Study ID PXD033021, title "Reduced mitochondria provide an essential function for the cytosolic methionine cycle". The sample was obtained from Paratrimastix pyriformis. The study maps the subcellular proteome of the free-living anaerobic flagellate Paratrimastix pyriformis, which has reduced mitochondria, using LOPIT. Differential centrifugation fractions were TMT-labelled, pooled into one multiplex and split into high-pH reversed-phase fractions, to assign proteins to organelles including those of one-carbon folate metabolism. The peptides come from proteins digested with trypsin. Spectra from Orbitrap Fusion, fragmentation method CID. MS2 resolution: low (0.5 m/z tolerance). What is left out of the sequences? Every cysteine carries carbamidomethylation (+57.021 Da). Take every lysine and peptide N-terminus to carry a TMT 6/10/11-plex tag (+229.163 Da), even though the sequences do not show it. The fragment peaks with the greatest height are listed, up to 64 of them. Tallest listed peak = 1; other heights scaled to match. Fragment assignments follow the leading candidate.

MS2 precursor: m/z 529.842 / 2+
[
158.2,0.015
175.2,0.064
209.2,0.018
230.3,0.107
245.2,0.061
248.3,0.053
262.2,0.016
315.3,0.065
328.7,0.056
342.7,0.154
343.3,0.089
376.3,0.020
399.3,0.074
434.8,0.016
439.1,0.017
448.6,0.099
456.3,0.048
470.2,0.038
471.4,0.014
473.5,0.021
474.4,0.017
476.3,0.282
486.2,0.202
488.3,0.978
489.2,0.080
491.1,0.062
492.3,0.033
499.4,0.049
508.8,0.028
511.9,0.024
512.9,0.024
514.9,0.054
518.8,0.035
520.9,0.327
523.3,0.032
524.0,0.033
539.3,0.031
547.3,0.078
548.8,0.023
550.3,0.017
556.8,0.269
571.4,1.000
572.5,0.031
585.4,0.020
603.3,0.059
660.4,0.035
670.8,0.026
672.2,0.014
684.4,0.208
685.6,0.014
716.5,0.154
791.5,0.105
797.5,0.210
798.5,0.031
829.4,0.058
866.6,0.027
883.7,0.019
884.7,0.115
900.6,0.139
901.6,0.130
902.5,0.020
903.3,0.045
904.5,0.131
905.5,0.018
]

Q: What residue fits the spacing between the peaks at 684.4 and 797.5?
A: The gap equals 113.1 and corresponds to leucine or isoleucine (L/I), which has a residue mass of 113.1.

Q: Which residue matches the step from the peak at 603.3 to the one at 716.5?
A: The gap amounts to 113.2; the matching residue is leucine or isoleucine (L/I) at residue mass 113.1.

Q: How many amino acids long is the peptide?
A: It has 7 residues.

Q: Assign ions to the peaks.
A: y1 +R at 175.2 | y2 +S at 262.2 | y4 +LI at 488.3 | y5 +D at 603.3 | y6 +L at 716.5 | b1 +I at 343.3 | b2 +L at 456.3 | b3 +D at 571.4 | b4 +L at 684.4 | b5 +I at 797.5 | b6 +S at 884.7 | y5-H2O at 585.4 | b6-H2O at 866.6 | a1 at 315.3 | precursor-H2O^2 at 520.9 | y4 13C at 489.2 | b3 13C at 572.5 | b5 13C at 798.5

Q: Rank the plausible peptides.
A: ILDLISR
Match probability: 95%